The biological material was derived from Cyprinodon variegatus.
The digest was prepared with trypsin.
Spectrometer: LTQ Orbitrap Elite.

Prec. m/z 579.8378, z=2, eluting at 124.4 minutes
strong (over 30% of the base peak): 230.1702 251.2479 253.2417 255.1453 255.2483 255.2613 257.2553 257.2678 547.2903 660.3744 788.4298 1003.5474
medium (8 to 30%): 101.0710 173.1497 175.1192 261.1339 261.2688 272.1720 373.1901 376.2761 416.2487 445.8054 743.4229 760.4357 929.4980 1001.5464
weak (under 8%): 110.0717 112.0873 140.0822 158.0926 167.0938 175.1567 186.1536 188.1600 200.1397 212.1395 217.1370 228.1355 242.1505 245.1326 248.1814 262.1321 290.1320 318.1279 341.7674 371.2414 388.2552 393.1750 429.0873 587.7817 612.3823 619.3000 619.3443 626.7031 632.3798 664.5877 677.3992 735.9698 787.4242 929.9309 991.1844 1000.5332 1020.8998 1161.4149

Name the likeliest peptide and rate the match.
#1 [+229.1629]-WMIQVPR | 99%

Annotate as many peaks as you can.
101.0710 Imm-Q; 112.0873 Imm-R-NH3; 158.0926 y1-NH3; 175.1192 y1; 230.1702 cleaved tag; 255.1453 y2-NH3; 272.1720 y2; 371.2414 y3; 373.1901 int(MIQ); 388.2552 a1; 416.2487 b1; 547.2903 b2; 612.3823 y5; 632.3798 a3; 660.3744 b3; 743.4229 y6; 760.4357 a4; 788.4298 b4

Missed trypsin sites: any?
None present.

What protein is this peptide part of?
AMP deaminase (A0A3Q2EIC3), residues 475 to 481; it is shared, with other genes numbering 3.

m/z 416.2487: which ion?
What appears at m/z 416.2487 is b1, namely the first residue (W), charge 1+.

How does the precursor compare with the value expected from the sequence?
m/z (calc) = 579.8364; error = +2.4 ppm.